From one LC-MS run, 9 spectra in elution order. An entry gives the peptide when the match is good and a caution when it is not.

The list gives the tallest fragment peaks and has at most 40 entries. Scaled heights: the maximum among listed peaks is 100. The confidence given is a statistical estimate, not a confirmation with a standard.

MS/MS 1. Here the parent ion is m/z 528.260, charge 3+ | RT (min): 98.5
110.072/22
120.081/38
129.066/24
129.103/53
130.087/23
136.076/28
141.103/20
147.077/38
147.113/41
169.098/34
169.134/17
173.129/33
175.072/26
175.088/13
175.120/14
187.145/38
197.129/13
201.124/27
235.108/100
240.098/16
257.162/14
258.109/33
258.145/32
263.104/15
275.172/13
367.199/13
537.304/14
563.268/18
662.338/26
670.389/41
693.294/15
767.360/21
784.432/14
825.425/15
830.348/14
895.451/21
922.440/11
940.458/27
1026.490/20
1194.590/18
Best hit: SSTIPAMKDDGIGYK, 90%
Chemical formula: C68H111N17O24S; Theoretical neutral mass: 1581.7709 Da; Residues the ladder does not order: T3-I4, P5-A6, G11-I12, G13-Y14
Peak annotations: 147.113 y1; 367.199 y3; 537.304 y5; 767.360 y7; 895.451 y8; 1026.490 y9; 1194.590 y11; 175.072 b2; 129.103 y1-H2O; 130.087 y1-NH3; 258.109 b3-H2O; 147.077 a2; 136.076 imm(Y)

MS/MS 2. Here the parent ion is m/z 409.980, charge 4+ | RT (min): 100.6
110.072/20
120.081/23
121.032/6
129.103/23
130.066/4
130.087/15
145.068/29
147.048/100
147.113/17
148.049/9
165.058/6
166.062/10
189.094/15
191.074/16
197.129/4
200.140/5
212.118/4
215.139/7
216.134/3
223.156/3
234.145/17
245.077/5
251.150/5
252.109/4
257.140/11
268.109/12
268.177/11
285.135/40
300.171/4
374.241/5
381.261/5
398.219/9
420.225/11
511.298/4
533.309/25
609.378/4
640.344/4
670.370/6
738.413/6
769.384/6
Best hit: KRILDEIEEHNIK, 90%
Chemical formula: C71H121N21O23; Theoretical neutral mass: 1635.8944 Da; Residues the ladder does not order: K1-I7, N11-I12
Peak annotations: 147.113 y1; 374.241 y3; 511.298 y4; 640.344 y5; 769.384 y6; 129.103 y1-H2O; 130.087 y1-NH3; 268.177 b2-NH3; 381.261 b3-NH3; 609.378 b5-NH3; 738.413 b6-NH3; 110.072 imm(H)

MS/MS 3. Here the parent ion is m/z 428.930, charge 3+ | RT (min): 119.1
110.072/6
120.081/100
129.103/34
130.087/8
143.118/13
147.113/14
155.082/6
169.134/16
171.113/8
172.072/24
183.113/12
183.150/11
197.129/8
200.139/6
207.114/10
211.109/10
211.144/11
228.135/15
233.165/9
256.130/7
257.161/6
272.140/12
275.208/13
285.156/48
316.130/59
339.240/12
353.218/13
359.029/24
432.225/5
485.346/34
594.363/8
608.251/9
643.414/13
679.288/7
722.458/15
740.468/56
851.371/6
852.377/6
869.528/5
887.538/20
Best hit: INGIFPGTPLKK, 99%
Chemical formula: C61H101N15O15; Theoretical neutral mass: 1283.7602 Da; Residues the ladder does not order: I1-N2, G7-T8, P9-L10
Peak annotations: 147.113 y1; 275.208 y2; 485.346 y4; 643.414 y6; 740.468 y7; 887.538 y8; 353.218 y10 3+; 228.135 b2; 285.156 b3; 129.103 y1-H2O; 130.087 y1-NH3; 722.458 y7-H2O; 869.528 y8-H2O; 211.109 b2-NH3; 200.139 a2; 257.161 a3; 143.118 int GI-CO; 155.082 int PG; 171.113 int GI; 172.072 int NG; 183.150 int PL-CO; 211.144 int PL; 256.130 int PGT; 339.240 int PLK; 432.225 int NGIF; 594.363 int PGTPLK; 120.081 imm(F)

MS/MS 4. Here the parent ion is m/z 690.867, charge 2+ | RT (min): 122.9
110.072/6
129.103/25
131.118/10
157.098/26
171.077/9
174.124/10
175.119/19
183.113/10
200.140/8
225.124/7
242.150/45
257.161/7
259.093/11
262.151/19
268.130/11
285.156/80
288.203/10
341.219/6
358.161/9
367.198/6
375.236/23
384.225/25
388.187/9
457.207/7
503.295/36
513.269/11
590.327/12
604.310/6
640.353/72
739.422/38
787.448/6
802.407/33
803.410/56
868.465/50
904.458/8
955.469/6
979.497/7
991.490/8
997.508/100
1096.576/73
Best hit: (carb)-LQVEEVHQLSR, 99%
Chemical formula: C58H97N19O20; Theoretical neutral mass: 1379.7157 Da; Residues the ladder does not order: none
Peak annotations: 175.119 y1; 262.151 y2; 375.236 y3; 503.295 y4; 640.353 y5; 739.422 y6; 868.465 y7; 997.508 y8; 1096.576 y9; 157.098 b1; 285.156 b2; 384.225 b3; 513.269 b4; 979.497 y8-H2O; 604.310 y10-NH3 2+; 268.130 b2-NH3; 367.198 b3-NH3; 129.103 a1; 257.161 a2; 242.150 int QL; 259.093 int EE; 358.161 int VEE; 110.072 imm(H)

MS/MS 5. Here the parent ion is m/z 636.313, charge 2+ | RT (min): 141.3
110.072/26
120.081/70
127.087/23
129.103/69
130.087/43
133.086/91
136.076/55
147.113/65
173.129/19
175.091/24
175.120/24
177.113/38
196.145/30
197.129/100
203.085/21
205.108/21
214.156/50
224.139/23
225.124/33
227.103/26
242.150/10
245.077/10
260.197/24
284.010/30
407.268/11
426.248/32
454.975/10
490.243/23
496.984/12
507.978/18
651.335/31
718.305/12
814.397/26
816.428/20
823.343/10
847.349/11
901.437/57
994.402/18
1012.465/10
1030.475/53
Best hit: QLESYDEFIK, 99%
Chemical formula: C58H86N12O20; Theoretical neutral mass: 1270.6081 Da; Residues the ladder does not order: Q1-L2, D6-E7
Peak annotations: 147.113 y1; 260.197 y2; 407.268 y3; 651.335 y5; 814.397 y6; 901.437 y7; 1030.475 y8; 242.150 b2; 129.103 y1-H2O; 130.087 y1-NH3; 1012.465 y8-H2O; 224.139 b2-H2O; 225.124 b2-NH3; 718.305 b6-H2O; 847.349 b7-H2O; 214.156 a2; 245.077 int DE; 120.081 imm(F); 136.076 imm(Y)

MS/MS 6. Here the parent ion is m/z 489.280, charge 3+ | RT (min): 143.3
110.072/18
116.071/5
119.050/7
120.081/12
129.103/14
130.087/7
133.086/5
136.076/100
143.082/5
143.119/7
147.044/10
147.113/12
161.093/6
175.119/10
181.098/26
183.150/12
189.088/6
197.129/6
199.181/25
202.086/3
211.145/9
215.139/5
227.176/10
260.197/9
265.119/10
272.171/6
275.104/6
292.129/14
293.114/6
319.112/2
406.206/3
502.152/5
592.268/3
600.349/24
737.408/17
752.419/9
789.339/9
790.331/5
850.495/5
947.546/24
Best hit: YQILPLHSQIPR isolated at M+1, 65%; else YQ(deam)ILPLHSQIPR, 25%
Peak annotations for the leading candidate: 175.119 y1; 272.171 y2; 600.349 y5; 737.408 y6; 850.495 y7; 947.546 y8; 292.129 b2; 275.104 b2-NH3; 183.150 int LP-CO; 199.181 int IL-CO; 211.145 int LP; 227.176 int IL; 110.072 imm(H); 136.076 imm(Y)

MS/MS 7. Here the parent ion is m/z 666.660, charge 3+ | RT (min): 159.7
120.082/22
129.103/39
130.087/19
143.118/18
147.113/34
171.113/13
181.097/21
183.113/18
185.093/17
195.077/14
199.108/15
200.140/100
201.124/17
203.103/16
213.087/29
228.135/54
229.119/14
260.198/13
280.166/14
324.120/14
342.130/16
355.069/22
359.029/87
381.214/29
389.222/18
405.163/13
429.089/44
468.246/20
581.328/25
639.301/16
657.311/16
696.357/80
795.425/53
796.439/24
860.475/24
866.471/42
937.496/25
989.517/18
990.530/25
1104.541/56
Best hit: ETEPTVTTSDAAVDLSSFK, 99%
Chemical formula: C85H136N20O35; Theoretical neutral mass: 1996.9477 Da; Residues the ladder does not order: E1-V6, T7-D10, S17-F18
Peak annotations: 147.113 y1; 381.214 y3; 468.246 y4; 581.328 y5; 696.357 y6; 795.425 y7; 866.471 y8; 937.496 y9; 657.311 b6; 129.103 y1-H2O; 130.087 y1-NH3; 213.087 b2-H2O; 342.130 b3-H2O; 639.301 b6-H2O; 203.103 a2; 405.163 int TTSD; 120.082 imm(F)

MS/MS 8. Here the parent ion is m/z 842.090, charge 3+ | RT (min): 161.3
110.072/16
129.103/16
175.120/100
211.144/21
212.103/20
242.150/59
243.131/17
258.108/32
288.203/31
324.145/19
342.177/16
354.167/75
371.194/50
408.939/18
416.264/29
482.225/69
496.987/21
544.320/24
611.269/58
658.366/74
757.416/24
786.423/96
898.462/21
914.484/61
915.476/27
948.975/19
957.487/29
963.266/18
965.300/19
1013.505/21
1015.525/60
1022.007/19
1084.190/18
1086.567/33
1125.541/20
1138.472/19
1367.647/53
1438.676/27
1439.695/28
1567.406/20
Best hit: (pyro)-QELQETQERLEAATQQNQQLR, 99%
Chemical formula: C103H170N34O40; Theoretical neutral mass: 2523.2314 Da; Residues the ladder does not order: Q1-L3, T6-E11
Peak annotations: 175.120 y1; 288.203 y2; 416.264 y3; 544.320 y4; 658.366 y5; 786.423 y6; 914.484 y7; 1015.525 y8; 1086.567 y9; 957.487 y16 2+; 1022.007 y17 2+; 354.167 b3; 482.225 b4; 611.269 b5; 1367.647 b11; 1438.676 b12; 898.462 y15-NH3 2+; 948.975 y16-NH3 2+; 1013.505 y17-NH3 2+; 242.150 int LQ; 258.108 int QE; 371.194 int ELQ

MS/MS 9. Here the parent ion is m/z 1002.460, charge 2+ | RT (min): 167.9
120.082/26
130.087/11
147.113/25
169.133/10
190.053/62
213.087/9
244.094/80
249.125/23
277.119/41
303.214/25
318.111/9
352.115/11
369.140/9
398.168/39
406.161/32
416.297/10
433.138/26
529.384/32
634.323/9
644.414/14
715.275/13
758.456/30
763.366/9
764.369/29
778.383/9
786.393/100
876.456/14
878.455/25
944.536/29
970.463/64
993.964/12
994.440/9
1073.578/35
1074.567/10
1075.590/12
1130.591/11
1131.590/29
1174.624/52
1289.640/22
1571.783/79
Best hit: (ac)-M(ox)QDPNADTEWNDILRK, 99%
Chemical formula: C84H130N24O31S; Theoretical neutral mass: 2002.9055 Da; Residues the ladder does not order: P4-A6
Peak annotations: 147.113 y1; 303.214 y2; 416.297 y3; 529.384 y4; 644.414 y5; 758.456 y6; 944.536 y7; 1073.578 y8; 1174.624 y9; 1289.640 y10; 1571.783 y13; 786.393 y13 2+; 190.053 b1; 318.111 b2; 433.138 b3; 715.275 b6; 130.087 y1-NH3; 369.140 b3-CH4SO; 970.463 p-CH4SO 2+; 993.964 p-NH3 2+; 213.087 int DP; 244.094 int QD; 398.168 int DPNA

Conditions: The sample was obtained from Homo sapiens. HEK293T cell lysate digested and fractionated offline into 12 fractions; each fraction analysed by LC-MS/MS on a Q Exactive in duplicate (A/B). Protein digestion was performed with trypsin. Method used for fragmentation: HCD.